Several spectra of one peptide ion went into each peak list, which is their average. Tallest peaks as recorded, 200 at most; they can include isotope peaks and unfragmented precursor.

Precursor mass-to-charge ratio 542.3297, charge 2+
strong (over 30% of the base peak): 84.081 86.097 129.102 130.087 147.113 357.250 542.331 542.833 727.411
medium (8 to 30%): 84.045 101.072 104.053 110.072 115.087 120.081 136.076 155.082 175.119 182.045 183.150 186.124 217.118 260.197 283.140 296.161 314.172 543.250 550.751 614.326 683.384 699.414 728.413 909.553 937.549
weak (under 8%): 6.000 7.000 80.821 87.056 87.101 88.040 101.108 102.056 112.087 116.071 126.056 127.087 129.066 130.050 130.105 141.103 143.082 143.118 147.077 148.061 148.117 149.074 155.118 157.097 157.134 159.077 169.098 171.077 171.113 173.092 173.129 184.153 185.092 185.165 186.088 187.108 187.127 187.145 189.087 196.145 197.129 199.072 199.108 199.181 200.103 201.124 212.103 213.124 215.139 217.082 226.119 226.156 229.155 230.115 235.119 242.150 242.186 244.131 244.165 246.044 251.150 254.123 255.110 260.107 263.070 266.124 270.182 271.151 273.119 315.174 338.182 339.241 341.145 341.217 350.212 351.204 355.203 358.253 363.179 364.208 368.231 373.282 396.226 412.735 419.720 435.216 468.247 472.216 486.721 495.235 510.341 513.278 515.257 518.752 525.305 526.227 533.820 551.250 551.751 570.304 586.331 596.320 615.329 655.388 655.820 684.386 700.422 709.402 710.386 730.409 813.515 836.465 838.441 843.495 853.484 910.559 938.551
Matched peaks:
- 147.113: y1 +K
- 260.197: y2 +L
- 357.250: y3 +P
- 813.515: y7
- 271.151: b2 +NR
- 513.278: b4 +LE
- 614.326: b5 +T
- 727.411: b6 +L
- 364.208: b6 2+
- 412.735: b7 2+ +P
- 937.549: b8 +L
- 129.102: y1-H2O
- 130.087: y1-NH3
- 242.186: y2-H2O
- 339.241: y3-H2O
- 254.123: b2-NH3
- 596.320: b5-H2O
- 709.402: b6-H2O
- 710.386: b6-NH3
- 355.203: b6-H2O 2+
- 87.056: a1
- 586.331: a5
- 699.414: a6
- 909.553: a8
- 533.820: precursor-NH3 2+
- 542.331: precursor 2+
- 84.045: Imm-E-H2O
- 84.081: Imm-K-NH3
- 86.097: Imm-L/I
- 101.108: Imm-K
- 102.056: Imm-E
- 112.087: Imm-R-NH3
- 87.101: Imm-L/I isotope
- 130.105: y1-H2O isotope
- 148.117: y1 isotope
- 358.253: y3 isotope
- 542.833: precursor 2+ isotope
- 615.329: b5 isotope
- 700.422: a6 isotope
- 728.413: b6 isotope
- 910.559: a8 isotope
- 938.551: b8 isotope
Plausible peptides: {"NRLETLPLK": "confident"}
Modifications: none | Chemical formula: C48H86N14O14 | Calculated mass: 1082.6448 Da | Protein: Periplasmic beta-glucosidase (bglX, P33363) | Protein positions: 400-408

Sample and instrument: The sample was prepared from Escherichia coli. Fragmentation: HCD.